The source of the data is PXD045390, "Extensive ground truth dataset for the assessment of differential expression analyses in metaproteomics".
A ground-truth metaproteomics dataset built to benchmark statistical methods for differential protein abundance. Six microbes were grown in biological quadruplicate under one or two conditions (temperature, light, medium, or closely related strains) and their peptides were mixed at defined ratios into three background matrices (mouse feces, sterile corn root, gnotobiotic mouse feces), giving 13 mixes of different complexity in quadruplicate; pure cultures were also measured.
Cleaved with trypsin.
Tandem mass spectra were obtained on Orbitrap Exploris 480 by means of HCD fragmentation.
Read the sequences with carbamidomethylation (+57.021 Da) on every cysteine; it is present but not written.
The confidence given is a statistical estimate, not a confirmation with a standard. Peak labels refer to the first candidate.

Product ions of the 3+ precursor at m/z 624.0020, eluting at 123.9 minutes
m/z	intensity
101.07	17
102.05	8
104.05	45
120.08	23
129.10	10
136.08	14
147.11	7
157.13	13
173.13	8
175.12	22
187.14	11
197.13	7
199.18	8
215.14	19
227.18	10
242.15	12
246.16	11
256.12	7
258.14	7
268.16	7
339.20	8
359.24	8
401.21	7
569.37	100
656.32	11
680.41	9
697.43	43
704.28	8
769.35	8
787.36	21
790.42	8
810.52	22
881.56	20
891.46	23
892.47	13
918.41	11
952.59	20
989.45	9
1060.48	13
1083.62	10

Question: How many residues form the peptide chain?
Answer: A total of 18 residues.

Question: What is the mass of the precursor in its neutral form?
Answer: The m/z less the proton mass (1.00728), all multiplied by 3, is 1868.984 Da.

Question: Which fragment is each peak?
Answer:
569.37: y5
104.05: immonium M
697.43: y6
175.12: y1
810.52: y7
787.36: b8
952.59: y9
881.56: y8
215.14: b2
101.07: immonium Q
1060.48: b11
242.15: int(IQ)
918.41: b9
187.14: a2
246.16: y2
656.32: b7
1083.62: y10
227.18: int(LI)
680.41: y6-NH3
989.45: b10
769.35: b8-H2O
199.18: int(LI-CO)
359.24: y3
339.20: int(IQP)
401.21: b4
197.13: b2-H2O
268.16: b3-H2O

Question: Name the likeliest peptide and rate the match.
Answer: ITADPSAMMAAIQPLIAR [0.99]

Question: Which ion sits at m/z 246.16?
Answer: m/z 246.16 corresponds to y2, i.e. the last 2 residues (AR), charge 1+.

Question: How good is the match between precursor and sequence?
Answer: The computed m/z is 624.0024; the error is therefore -0.6 ppm.

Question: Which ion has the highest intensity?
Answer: The ion observed at m/z 569.37 is y5. It represents the last 5 residues (PLIAR), charge 1+.